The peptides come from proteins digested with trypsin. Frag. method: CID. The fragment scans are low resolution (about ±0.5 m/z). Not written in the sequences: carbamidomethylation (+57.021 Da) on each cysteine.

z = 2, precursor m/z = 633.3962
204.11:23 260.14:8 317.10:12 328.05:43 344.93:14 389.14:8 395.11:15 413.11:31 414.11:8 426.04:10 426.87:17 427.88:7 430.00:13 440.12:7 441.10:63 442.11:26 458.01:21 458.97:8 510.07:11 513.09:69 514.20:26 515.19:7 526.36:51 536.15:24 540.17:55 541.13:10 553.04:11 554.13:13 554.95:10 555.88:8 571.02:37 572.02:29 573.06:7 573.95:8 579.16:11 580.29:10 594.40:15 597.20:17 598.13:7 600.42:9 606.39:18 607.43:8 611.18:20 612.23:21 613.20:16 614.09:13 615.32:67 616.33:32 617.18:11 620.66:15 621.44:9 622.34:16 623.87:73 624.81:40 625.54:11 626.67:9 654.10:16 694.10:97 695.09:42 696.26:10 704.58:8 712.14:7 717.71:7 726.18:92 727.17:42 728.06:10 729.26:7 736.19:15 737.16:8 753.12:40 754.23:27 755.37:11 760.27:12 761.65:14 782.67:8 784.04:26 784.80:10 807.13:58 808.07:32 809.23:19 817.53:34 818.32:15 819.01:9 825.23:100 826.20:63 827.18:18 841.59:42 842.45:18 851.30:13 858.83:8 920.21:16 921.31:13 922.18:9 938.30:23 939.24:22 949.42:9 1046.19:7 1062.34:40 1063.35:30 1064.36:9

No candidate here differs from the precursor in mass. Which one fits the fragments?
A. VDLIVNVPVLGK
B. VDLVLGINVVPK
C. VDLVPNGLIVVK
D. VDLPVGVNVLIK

A (VDLIVNVPVLGK). For the b and y ions, the match counts are 16 for A, 9 for B, 10 for C and 5 for D.

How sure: secure, 99%
Fragment ions: 317.10 is y3; 328.05 is b3; 413.11 is y8^2+ or a4; 441.10 is b4; 442.11 is b4 M+1; 513.09 is y5; 514.20 is y5 M+1; 526.36 is y10^2+; 540.17 is b5; 541.13 is b5 M+1; 612.23 is y6; 654.10 is b6; 726.18 is y7; 727.17 is y7 M+1; 736.19 is b7-17; 737.16 is b7-17 M+1; 753.12 is b7; 825.23 is y8; 826.20 is y8 M+1; 938.30 is y9; 949.42 is b9; 1062.34 is b10; 1063.35 is b10 M+1